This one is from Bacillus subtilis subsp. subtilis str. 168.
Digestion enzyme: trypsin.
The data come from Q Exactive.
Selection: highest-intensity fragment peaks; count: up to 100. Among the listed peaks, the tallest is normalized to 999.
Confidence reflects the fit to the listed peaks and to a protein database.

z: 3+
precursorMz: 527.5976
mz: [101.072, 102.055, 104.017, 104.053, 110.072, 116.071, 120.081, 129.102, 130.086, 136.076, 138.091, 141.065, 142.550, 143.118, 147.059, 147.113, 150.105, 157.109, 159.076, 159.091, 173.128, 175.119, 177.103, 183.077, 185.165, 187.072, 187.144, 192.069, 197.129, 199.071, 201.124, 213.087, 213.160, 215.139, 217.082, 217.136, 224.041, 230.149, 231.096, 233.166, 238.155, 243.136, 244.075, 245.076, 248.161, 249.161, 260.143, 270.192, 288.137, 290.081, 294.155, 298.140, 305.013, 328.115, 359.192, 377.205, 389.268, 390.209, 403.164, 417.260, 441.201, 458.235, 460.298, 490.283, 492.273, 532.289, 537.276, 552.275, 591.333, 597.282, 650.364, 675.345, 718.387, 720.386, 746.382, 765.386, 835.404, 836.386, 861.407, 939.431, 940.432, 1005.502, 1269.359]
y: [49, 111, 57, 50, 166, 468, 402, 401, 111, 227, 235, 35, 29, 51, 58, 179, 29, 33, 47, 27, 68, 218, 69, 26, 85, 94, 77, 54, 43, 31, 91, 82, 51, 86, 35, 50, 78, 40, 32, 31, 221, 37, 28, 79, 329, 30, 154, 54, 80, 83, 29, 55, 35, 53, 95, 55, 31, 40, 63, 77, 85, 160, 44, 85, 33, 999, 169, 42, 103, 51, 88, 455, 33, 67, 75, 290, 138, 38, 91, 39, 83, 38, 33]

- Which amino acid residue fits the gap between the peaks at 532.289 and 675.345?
  Delta = 143.056; match: glutamate (E) with methylation (residue mass 143.058).

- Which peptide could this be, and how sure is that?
  RLFDE(me)ADETLETK
How sure: fairly confident, 90%

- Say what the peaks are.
  102.06 is E immonium; 116.07 is y2-NH3 2+; 120.08 is F immonium; 129.10 is y1-H2O; 130.09 is y1-NH3; 147.11 is y1; 159.08 is int. AD-CO; 187.07 is int. AD; 187.14 is int. TL-CO; 197.13 is int. TL-H2O; 213.09 is int. ET-H2O; 215.14 is int. TL; 217.08 is int. DE-CO; 230.15 is y2-H2O; 231.10 is int. ET; 243.14 is int. LE; 245.08 is int. DE; 248.16 is y2; 270.19 is b2; 359.19 is y3-H2O; 377.21 is y3; 389.27 is a3; 417.26 is b3; 490.28 is y4; 532.29 is b4; 591.33 is y5; 675.35 is b5; 718.39 is a6; 720.39 is y6; 746.38 is b6; 835.40 is y7; 861.41 is b7